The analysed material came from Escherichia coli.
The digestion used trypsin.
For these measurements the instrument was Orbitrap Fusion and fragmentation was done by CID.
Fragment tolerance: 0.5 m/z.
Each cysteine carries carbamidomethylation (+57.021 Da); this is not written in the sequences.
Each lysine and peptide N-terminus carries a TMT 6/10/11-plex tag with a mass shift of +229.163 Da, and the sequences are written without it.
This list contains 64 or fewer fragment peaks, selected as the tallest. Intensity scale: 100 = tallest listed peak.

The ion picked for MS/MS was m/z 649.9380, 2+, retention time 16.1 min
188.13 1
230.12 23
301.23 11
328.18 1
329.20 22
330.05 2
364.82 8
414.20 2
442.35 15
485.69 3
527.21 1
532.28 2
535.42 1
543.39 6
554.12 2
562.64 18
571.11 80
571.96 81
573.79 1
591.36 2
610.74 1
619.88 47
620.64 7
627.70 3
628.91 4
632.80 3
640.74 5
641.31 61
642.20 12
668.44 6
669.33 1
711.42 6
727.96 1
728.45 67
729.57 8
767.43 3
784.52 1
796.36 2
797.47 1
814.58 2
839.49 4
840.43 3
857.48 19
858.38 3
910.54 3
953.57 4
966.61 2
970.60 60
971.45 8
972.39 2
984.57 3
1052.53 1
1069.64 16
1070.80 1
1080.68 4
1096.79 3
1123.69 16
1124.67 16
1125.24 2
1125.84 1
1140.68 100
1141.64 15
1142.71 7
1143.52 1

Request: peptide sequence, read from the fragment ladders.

The uncharged mass of the precursor at m/z 649.9380 (2+) is 1297.861 Da.

Beginning at water plus a proton (19.018), read the y ions from the C-terminus:
y? 728.45: +709.43 = a gap of unknown composition
y? 857.48: +129.03 = E
y? 970.60: +113.12 = L/I
Remainder from the last y ion to MH+: 328.27 = V with the terminal +229.16

The b-ion series, read from the N-terminus, with a start of 1.007 (one proton):
b1 329.20: +328.19 = V with the terminal +229.16
b2 442.35: +113.15 = L/I
b4 668.44: +226.09 = possibly E + P, or L/I + L/I (order not shown)
b5 767.43: +98.99 = V
Interval from the last b ion to the full peptide (MH+ less H2O): 513.43 = possibly K(+229.16) + R (order not shown)

Across the two ladders, b 668.44 to the complement of y 728.45: 97.01 = P

These steps get as far as VLEPV[513.43 Da], leaving the gaps open. Leu and Ile weigh the same, so both are written L.

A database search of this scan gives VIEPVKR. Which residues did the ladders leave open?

- K[+229.1629]R: calculated 513.359, observed 513.43
Peptide mass: 1297.849 Da (calculated).

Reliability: 99%
What each peak is: {"728.45": "y4", "364.82": "y4^2+", "857.48": "y5", "970.60": "y6", "485.69": "y6^2+", "329.20": "b1", "442.35": "b2", "668.44": "b4", "767.43": "b5", "711.42": "y4-NH3", "839.49": "y5-H2O", "953.57": "y6-NH3", "301.23": "a1", "543.39": "a3", "1096.79": "a6", "641.31": "prec-H2O^2+", "669.33": "b4 iso1", "729.57": "y4 iso1", "858.38": "y5 iso1", "971.45": "y6 iso1"}